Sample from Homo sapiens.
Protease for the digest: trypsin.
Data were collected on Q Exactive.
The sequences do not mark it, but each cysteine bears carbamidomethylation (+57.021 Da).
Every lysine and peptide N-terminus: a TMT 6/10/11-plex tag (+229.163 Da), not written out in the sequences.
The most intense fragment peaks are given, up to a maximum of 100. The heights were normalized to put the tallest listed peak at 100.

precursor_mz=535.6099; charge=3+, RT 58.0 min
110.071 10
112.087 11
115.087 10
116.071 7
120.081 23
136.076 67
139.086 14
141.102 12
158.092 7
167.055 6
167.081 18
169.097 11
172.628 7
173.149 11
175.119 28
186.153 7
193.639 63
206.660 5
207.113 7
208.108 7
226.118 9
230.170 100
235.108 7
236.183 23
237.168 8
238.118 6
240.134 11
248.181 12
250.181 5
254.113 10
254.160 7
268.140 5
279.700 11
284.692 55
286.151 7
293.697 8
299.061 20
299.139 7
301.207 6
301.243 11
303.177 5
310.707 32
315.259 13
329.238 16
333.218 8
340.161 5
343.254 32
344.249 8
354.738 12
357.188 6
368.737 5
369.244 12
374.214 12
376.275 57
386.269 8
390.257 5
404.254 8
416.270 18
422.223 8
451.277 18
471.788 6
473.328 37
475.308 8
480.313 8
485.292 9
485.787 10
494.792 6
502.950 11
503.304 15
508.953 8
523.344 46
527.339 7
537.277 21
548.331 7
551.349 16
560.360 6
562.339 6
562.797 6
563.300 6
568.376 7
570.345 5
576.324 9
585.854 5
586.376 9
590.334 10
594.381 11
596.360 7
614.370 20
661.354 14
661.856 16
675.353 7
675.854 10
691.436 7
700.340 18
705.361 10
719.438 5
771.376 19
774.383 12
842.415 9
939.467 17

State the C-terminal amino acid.
Residue: arginine (R).

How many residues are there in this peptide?
Residue count: 11.

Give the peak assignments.
| m/z | ion |
|---|---|
| 112.087 | Imm-R-NH3 |
| 136.076 | Imm-Y |
| 158.092 | y1-NH3 |
| 175.119 | y1 |
| 193.639 | b1^2+ |
| 230.170 | cleaved tag |
| 240.134 | internal-PAA |
| 250.181 | b2^2+ |
| 284.692 | b3-H3PO4^2+ |
| 286.151 | y2-NH3 |
| 303.177 | y2 |
| 333.218 | b4-H3PO4^2+ |
| 357.188 | y3-NH3 |
| 368.737 | b5-H3PO4^2+ |
| 374.214 | y3 |
| 386.269 | b1 |
| 404.254 | b6-H3PO4^2+ |
| 485.787 | b7-H3PO4^2+ |
| 502.950 | parent-H3PO4^3+ |
| 537.277 | y4 |
| 568.376 | b3-H3PO4 |
| 700.340 | y5 |
| 771.376 | y6 |
| 842.415 | y7 |
| 939.467 | y8 |

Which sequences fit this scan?
1. RLS(ph)PAAYYAQR: 0.99

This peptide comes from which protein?
Activating molecule in BECN1-regulated autophagy protein 1 (AMBRA1, Q9C0C7), residues 720 to 730.

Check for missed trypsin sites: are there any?
1, after R1.

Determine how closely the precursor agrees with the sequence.
Theoretical m/z = 535.6098, thus error = +0.2 ppm.

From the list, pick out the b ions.
b1 and b2.